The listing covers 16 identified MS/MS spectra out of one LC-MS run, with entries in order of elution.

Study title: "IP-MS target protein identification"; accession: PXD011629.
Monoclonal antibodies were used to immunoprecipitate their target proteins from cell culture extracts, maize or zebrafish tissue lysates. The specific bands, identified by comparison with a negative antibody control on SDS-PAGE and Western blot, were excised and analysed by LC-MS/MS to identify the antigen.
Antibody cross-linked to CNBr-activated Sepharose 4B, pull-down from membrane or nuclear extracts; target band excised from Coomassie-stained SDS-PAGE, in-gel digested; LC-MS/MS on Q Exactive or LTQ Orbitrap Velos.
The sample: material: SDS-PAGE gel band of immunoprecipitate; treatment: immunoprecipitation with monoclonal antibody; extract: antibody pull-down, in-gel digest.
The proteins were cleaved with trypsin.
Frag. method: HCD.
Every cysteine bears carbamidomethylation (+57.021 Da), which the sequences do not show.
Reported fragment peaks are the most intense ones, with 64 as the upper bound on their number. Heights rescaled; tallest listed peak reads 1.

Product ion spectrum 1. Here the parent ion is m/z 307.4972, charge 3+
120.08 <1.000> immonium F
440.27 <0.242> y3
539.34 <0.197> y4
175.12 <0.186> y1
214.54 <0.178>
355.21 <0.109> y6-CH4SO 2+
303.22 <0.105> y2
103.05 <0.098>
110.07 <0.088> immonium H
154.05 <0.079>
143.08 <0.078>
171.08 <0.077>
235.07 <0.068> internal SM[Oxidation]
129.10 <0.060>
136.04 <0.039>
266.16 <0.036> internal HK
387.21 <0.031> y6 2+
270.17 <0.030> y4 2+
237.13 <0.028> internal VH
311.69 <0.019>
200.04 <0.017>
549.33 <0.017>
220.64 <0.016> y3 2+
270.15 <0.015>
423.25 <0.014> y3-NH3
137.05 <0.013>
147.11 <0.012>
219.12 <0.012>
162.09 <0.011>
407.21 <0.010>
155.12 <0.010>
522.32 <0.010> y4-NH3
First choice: FSM[Oxidation]VHKR
Est. probability: 99%

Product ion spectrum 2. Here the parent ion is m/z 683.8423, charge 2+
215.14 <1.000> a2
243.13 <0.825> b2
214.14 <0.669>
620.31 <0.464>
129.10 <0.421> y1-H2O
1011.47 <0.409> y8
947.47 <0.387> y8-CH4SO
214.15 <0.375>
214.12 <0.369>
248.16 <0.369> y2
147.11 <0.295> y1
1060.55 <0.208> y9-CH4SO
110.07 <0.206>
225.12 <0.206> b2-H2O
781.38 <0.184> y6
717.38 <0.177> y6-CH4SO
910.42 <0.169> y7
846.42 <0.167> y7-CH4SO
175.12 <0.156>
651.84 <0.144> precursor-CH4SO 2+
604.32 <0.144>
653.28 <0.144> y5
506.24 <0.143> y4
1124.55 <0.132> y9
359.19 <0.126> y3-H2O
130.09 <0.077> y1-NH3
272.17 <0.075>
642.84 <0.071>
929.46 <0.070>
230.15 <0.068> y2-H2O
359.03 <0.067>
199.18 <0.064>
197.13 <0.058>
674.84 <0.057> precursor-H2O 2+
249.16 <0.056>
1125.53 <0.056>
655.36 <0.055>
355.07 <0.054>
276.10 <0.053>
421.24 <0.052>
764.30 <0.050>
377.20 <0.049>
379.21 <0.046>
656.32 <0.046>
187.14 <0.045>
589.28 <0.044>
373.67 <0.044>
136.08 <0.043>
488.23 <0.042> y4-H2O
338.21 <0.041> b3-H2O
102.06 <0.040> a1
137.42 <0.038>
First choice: ELITEKM[Oxidation]EETK
Est. probability: 99%

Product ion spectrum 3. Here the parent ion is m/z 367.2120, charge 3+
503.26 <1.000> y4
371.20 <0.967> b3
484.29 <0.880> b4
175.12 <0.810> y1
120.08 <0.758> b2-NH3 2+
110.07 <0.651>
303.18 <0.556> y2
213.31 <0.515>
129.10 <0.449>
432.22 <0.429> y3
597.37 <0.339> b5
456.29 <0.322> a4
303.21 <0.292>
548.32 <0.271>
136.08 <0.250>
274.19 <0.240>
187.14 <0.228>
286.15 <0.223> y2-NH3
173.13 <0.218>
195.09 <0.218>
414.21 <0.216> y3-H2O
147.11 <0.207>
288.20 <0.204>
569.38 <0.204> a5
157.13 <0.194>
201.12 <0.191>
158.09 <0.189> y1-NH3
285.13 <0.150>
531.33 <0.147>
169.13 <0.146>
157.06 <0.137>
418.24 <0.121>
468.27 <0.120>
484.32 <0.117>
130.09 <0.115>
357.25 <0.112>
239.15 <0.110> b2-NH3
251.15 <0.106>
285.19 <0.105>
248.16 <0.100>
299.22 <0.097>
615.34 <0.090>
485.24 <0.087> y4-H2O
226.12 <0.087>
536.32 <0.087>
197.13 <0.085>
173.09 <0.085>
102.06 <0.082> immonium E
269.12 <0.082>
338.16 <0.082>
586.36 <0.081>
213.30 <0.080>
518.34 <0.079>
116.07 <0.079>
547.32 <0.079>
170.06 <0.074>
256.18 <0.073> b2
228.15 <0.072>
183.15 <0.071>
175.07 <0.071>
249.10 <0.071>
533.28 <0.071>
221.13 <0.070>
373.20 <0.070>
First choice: VRDLLAEQR
Est. probability: 99%

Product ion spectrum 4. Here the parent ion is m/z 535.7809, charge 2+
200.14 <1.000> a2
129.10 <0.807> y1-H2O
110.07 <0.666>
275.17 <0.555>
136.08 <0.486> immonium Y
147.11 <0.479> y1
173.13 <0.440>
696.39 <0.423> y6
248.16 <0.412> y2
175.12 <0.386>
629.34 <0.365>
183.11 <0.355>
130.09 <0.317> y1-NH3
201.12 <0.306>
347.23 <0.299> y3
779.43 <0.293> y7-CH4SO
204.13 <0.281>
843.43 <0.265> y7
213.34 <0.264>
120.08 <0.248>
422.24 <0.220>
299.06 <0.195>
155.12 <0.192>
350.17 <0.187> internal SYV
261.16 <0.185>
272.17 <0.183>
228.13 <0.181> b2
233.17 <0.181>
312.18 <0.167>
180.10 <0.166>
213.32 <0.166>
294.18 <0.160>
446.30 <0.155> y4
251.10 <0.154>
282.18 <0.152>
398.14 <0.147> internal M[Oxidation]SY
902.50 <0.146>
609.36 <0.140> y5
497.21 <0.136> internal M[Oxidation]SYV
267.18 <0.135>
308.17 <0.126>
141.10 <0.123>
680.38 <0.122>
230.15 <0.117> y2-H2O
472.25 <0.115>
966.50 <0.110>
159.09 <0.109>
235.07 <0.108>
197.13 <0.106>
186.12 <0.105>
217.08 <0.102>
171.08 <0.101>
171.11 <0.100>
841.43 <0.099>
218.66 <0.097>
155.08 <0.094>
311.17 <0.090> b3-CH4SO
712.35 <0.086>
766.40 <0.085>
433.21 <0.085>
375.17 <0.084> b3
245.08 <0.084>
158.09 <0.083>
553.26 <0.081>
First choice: NLM[Oxidation]SYVVTK
Est. probability: 99%

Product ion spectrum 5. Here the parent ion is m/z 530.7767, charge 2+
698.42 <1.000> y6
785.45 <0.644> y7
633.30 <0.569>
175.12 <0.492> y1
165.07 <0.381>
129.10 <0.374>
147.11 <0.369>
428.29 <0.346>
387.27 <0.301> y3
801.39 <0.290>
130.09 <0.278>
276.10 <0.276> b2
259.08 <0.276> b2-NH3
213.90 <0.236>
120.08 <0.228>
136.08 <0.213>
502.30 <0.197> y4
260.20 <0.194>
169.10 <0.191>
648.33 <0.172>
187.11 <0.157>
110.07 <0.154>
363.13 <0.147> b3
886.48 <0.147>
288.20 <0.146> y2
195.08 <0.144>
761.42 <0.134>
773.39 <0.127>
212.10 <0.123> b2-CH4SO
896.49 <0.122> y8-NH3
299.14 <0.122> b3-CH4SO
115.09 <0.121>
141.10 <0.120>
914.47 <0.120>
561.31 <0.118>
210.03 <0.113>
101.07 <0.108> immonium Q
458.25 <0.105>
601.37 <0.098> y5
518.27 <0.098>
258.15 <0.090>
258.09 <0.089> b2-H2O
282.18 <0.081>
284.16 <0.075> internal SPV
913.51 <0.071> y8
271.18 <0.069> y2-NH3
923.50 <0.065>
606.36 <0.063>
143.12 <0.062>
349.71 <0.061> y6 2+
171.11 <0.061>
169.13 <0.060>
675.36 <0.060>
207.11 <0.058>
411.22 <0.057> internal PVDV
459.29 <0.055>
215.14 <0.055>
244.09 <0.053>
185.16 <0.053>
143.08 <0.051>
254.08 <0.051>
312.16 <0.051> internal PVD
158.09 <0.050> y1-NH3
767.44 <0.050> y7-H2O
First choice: M[Oxidation]QSPVDVIR
Est. probability: 99%
Likely co-fragmented peptide: DVFRDPALK, 2+, precursor 530.79. Ions: y1 147.11, y2 260.20, y4 428.29, b4 518.27, b5 633.30, b7 801.39, b8 914.47

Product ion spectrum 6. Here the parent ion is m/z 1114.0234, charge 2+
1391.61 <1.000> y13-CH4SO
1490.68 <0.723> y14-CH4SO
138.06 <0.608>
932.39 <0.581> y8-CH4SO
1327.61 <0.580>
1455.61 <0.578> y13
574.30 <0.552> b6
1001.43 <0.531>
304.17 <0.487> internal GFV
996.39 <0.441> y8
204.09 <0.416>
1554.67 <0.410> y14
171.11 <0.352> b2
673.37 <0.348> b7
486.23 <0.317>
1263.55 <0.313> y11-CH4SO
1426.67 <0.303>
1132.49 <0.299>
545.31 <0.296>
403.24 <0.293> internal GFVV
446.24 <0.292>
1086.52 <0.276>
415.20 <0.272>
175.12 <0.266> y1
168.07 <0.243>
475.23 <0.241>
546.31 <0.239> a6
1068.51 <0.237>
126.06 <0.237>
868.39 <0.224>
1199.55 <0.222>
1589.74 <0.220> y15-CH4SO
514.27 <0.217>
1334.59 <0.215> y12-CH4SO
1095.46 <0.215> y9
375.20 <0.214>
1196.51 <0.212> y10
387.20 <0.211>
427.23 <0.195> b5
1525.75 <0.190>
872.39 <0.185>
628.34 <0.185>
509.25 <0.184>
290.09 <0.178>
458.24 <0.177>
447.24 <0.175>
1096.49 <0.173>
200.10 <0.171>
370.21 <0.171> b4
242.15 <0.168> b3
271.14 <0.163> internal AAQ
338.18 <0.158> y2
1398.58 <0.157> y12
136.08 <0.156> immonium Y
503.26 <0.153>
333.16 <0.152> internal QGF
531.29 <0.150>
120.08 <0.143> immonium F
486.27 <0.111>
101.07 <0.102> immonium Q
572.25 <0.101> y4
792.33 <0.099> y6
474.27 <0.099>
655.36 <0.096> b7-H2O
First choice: VAAQGFVVGAMTVGM[Oxidation]GYSM[Oxidation]YR
Est. probability: 99%

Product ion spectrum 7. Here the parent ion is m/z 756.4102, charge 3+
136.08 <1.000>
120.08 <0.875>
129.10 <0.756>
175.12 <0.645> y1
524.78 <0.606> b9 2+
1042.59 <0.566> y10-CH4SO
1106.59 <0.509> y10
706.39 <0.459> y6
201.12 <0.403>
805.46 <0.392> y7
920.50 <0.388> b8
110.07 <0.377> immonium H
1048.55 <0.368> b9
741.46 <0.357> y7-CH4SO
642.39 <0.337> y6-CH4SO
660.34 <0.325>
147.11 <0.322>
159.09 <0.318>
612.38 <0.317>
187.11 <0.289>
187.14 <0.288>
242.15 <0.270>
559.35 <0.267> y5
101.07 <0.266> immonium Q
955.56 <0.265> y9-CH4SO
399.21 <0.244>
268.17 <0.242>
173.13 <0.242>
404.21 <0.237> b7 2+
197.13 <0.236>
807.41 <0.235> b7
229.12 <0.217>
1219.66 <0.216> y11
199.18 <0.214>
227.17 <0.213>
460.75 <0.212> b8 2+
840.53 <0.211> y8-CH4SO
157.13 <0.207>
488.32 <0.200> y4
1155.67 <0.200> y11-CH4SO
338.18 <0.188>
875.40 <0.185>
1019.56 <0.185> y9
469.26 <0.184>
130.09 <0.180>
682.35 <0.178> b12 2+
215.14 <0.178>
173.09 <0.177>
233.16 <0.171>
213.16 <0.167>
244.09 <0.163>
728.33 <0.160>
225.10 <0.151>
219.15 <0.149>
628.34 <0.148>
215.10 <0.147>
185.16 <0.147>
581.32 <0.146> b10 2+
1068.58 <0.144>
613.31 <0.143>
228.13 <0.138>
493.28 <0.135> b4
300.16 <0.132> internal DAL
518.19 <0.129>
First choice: KVQHQDALQISDVVM[Oxidation]ASLLR
Est. probability: 99%

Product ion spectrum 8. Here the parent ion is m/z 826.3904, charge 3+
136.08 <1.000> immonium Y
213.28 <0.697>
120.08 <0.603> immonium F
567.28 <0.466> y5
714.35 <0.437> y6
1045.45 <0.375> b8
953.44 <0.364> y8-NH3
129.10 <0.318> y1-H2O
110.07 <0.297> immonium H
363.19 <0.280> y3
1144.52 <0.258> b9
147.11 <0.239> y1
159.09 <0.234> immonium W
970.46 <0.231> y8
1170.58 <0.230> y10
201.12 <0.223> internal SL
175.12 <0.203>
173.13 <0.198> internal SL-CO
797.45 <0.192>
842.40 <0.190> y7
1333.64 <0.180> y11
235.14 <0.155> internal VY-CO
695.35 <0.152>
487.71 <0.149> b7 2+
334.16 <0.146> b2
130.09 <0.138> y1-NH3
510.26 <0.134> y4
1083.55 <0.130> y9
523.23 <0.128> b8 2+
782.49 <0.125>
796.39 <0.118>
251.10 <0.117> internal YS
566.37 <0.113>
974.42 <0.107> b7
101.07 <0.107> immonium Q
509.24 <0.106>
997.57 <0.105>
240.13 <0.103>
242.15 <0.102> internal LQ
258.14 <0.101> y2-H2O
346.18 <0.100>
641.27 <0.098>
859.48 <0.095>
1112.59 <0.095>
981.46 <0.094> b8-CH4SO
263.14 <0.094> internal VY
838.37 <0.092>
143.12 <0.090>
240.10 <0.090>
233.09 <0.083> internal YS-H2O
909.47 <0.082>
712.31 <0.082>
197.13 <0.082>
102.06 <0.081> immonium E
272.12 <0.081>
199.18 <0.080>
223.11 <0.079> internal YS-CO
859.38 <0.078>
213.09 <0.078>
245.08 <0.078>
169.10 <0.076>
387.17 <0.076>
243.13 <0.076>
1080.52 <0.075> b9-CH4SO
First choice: FWIHM[Oxidation]QDAVYSLQQFGFSEK
Est. probability: 99%

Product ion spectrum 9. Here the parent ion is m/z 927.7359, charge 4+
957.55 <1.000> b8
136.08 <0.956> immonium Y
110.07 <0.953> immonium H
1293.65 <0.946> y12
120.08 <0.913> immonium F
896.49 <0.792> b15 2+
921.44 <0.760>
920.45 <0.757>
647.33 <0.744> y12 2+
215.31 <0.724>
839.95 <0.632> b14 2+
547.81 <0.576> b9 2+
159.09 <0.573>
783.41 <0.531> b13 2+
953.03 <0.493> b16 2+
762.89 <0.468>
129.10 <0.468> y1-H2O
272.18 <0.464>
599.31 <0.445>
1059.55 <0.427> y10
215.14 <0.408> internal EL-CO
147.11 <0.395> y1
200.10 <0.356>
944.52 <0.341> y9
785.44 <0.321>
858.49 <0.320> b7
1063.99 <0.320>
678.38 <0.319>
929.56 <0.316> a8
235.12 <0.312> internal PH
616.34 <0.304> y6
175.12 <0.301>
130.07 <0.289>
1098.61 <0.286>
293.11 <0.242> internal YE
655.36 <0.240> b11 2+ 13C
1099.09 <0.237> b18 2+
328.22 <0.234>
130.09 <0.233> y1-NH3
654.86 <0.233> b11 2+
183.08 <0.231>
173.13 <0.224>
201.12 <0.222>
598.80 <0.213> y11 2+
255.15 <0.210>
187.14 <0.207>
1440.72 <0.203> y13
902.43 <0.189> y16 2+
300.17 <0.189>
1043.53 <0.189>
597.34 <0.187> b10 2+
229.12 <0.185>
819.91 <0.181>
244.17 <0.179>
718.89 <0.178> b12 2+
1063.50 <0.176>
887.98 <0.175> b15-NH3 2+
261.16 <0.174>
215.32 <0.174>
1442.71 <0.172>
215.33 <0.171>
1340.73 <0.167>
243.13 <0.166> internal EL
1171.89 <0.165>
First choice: QSRPYLLVHVDQELLIYEAFPHDSQLGQGNLK
Est. probability: 99%

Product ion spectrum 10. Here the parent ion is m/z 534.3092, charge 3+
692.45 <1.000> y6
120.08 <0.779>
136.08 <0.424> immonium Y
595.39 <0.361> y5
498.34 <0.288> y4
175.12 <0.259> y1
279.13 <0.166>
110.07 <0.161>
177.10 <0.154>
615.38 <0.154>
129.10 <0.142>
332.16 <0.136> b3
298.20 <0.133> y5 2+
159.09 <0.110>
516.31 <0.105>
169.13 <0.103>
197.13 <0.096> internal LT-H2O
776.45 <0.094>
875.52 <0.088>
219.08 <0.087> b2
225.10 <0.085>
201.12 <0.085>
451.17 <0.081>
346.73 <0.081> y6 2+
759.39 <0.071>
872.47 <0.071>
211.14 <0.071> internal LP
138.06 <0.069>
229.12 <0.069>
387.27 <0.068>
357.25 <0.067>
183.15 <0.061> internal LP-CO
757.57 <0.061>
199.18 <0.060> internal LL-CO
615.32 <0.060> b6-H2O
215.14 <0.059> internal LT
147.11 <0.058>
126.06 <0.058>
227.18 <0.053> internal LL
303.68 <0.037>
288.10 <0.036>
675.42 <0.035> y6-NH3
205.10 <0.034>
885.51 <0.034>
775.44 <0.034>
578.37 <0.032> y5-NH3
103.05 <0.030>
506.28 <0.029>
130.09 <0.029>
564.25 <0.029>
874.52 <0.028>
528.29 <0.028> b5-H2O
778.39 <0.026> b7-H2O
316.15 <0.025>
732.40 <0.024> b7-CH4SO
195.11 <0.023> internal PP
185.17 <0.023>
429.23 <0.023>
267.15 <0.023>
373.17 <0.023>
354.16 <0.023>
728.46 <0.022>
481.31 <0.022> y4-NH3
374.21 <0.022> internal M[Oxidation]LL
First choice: AM[Oxidation]LLTSYLPPPLLR
Est. probability: 90%

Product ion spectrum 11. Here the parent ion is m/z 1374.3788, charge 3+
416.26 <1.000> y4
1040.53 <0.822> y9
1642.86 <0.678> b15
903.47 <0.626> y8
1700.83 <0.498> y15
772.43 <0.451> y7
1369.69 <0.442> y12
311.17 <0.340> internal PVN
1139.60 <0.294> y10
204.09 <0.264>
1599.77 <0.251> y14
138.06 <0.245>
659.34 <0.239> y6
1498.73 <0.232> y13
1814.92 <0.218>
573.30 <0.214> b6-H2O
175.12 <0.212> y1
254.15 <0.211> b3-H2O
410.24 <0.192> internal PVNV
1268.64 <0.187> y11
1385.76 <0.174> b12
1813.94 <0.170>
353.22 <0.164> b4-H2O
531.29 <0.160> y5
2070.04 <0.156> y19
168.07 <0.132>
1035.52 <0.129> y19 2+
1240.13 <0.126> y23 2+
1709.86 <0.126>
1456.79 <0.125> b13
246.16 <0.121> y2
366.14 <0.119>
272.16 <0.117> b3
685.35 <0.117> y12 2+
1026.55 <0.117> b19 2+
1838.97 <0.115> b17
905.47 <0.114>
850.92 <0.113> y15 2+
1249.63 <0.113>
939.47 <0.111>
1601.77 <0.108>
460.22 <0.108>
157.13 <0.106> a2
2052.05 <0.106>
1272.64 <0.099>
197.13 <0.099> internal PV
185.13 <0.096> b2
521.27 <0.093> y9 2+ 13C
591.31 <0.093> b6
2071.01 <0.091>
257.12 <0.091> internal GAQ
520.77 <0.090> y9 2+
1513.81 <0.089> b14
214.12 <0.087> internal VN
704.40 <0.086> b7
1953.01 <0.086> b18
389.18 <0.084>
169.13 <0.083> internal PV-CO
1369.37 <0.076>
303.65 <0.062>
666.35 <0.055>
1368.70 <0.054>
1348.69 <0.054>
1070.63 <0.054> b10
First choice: ALSVYGLPIRWEAGEPVNVGAQLTTETEVHMLQDGIAR
Est. probability: 99%

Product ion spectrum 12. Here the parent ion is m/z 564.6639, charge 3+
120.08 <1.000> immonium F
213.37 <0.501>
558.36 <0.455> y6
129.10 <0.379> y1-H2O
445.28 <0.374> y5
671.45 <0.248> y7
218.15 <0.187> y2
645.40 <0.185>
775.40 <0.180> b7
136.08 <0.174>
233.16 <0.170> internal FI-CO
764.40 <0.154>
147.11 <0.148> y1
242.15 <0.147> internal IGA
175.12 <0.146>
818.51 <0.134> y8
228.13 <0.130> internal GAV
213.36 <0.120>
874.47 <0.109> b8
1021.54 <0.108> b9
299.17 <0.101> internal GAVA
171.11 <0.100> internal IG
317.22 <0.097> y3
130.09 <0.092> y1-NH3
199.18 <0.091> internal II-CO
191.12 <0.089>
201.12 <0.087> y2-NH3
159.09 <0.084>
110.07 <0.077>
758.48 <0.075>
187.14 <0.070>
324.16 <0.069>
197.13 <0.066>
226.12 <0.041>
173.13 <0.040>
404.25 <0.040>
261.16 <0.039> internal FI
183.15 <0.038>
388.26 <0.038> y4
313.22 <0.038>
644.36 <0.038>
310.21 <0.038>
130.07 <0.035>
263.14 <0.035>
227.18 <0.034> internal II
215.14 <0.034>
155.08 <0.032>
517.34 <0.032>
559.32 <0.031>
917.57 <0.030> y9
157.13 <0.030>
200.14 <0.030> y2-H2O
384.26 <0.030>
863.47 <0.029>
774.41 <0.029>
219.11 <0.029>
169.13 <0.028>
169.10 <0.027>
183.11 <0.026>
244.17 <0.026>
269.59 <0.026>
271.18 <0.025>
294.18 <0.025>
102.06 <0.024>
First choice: MKLSSLDVFIIGAVAK
Est. probability: 99%

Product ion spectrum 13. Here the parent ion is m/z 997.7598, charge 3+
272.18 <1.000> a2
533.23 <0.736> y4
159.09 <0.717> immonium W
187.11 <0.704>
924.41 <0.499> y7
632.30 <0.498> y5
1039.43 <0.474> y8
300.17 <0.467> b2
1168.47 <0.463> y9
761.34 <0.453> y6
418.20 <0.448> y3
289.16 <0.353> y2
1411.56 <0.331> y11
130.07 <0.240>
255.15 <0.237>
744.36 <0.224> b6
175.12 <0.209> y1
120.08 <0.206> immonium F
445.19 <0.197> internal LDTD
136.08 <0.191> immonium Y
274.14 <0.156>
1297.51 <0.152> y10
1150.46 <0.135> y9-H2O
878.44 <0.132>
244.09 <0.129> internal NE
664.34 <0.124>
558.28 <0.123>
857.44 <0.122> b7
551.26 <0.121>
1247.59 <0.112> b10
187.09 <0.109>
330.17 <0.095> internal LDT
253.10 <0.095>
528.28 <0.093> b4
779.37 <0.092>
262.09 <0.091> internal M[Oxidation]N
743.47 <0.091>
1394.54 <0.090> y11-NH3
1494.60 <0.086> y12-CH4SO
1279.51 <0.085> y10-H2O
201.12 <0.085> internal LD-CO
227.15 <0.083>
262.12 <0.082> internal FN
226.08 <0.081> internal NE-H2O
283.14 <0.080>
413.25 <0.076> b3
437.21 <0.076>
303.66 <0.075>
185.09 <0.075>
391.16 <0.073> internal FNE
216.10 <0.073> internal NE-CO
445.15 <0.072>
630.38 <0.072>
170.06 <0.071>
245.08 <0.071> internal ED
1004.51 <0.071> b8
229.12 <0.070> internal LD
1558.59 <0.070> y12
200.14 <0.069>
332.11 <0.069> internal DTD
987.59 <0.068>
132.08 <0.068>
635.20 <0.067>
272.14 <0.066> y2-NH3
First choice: WILDTDIFNEWM[Oxidation]NEEDYEVDENR
Est. probability: 99%

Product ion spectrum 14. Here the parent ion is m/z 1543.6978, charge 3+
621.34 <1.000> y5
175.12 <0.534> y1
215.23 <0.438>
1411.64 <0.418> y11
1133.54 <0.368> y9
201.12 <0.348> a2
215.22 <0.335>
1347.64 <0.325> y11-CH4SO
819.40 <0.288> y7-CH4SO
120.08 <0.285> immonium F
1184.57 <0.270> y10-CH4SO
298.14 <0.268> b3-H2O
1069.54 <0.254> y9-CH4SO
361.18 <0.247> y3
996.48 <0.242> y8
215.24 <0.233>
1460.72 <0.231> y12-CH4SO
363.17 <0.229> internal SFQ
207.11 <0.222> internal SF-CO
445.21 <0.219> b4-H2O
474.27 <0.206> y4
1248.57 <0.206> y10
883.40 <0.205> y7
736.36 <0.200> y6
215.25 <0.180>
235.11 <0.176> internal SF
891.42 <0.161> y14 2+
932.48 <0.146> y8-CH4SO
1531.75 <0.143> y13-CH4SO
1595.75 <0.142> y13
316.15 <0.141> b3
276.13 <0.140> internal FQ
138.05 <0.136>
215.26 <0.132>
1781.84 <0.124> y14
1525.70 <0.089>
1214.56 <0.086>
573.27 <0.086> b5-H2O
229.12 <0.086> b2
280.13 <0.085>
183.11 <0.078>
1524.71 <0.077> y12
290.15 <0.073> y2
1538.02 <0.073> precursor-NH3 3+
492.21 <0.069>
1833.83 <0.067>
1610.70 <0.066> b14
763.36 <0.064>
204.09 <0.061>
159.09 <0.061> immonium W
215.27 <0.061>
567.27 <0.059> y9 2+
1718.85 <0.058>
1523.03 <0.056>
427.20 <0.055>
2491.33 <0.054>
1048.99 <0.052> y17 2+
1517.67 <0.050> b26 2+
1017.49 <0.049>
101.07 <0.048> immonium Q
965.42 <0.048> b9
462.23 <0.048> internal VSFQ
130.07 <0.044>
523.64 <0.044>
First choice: EVSFQSTGESEWKDTNYTLNTDSLDWALYDHLM[Oxidation]DFLADR
Est. probability: 99%

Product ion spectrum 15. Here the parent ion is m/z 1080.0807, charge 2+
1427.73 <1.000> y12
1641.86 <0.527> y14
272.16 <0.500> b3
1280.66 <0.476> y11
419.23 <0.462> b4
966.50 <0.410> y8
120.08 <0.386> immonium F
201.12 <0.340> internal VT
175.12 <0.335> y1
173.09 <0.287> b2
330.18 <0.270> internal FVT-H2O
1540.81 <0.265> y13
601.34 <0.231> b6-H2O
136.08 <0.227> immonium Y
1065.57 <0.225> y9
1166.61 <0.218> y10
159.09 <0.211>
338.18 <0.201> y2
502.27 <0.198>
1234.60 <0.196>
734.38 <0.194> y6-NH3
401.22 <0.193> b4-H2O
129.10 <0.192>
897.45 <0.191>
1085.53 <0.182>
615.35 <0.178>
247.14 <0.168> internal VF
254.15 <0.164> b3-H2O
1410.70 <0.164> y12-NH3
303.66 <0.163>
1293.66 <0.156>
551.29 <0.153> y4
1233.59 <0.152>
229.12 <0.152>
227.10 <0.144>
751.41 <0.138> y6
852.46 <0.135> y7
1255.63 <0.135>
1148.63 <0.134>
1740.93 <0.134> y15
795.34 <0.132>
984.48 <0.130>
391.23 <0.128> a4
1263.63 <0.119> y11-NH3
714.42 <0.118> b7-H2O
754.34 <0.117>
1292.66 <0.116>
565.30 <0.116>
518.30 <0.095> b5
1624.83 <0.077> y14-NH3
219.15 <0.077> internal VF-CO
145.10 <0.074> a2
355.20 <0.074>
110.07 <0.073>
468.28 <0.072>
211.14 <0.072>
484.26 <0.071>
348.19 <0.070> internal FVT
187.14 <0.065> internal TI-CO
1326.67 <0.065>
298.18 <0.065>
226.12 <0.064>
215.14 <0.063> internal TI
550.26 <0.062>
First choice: TAVFVTIFNTVNTSLNVYR
Est. probability: 99%

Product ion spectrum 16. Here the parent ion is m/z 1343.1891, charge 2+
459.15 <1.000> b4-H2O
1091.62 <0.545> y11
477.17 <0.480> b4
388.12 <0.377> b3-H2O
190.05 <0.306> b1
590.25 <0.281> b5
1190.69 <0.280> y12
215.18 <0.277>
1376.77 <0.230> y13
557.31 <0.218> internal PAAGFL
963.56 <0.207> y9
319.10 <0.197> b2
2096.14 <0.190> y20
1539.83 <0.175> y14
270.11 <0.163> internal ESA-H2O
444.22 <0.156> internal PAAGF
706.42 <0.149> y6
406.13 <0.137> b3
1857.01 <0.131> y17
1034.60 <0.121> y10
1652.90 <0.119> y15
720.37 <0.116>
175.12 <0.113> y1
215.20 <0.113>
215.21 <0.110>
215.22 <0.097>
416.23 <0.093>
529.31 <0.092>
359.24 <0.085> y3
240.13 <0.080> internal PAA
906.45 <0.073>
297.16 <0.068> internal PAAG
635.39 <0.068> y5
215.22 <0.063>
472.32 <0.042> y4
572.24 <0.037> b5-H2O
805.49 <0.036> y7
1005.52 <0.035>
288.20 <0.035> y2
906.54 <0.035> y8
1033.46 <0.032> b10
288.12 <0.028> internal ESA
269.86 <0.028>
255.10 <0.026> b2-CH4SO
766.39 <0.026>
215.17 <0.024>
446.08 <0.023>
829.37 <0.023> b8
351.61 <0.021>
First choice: [Acetyl]-M[Oxidation]ESALPAAGFLYWVGAGTVAYLALR
Est. probability: 99%